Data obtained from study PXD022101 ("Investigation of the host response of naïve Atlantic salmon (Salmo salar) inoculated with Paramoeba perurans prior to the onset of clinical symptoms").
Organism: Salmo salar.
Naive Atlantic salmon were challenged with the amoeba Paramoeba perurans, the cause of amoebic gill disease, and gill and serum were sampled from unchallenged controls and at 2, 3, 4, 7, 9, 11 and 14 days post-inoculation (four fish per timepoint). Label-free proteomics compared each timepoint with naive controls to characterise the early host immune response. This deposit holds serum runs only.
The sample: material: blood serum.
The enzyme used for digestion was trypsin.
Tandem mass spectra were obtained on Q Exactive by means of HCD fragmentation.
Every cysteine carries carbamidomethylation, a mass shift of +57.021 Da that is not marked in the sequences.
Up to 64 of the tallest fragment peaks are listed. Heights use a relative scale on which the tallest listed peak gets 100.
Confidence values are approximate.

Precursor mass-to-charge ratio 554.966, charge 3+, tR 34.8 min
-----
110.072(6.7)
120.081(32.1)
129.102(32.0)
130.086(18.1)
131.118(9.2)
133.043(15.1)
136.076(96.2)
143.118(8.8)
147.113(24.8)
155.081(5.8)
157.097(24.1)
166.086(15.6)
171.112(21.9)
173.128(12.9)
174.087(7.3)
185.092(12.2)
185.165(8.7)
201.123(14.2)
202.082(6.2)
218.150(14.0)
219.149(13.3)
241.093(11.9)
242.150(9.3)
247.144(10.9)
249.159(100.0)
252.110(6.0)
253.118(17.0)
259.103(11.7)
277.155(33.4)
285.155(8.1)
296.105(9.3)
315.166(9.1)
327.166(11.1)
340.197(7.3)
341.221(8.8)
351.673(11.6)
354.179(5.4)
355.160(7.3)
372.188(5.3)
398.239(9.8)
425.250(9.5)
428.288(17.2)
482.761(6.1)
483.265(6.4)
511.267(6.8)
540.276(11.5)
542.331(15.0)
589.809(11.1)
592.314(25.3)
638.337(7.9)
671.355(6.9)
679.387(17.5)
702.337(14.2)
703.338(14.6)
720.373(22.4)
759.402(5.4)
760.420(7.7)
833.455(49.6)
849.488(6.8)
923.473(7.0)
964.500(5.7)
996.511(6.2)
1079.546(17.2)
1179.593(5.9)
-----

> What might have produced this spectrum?
IGNSLVDN[Deamidated]GIHNPLAK (prob. 0.99)

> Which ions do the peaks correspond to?
110.072 [immonium H], 129.102 [y1-H2O], 130.086 [y1-NH3], 143.118 [a2], 147.113 [y1], 171.112 [b2], 201.123 [y2-NH3], 218.150 [y2], 241.093 [int GNS-H2O], 259.103 [int GNS], 285.155 [b3], 315.166 [int NSL], 340.197 [y6++], 354.179 [b4-H2O], 355.160 [b4-NH3], 372.188 [b4], 425.250 [y8++], 428.288 [y4], 482.761 [y9++], 483.265 [y9++ M+1], 540.276 [y10++], 542.331 [y5], 589.809 [y11++], 679.387 [y6], 849.488 [y8], 1079.546 [y10]

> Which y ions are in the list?
y1, y2, y4, y5, y6, y8, y9, y10 and y11.

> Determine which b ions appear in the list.
b2, b3 and b4.

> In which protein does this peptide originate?
Uncharacterized protein isoform X1 (LOC106581124, A0ABM3DIW4), residues 115 to 130 (other genes whose proteins hold it: 1).

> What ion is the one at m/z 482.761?
The annotation at m/z 482.761 is y9++, which stands for the last 9 residues (NGIHNPLAK), charge 2+.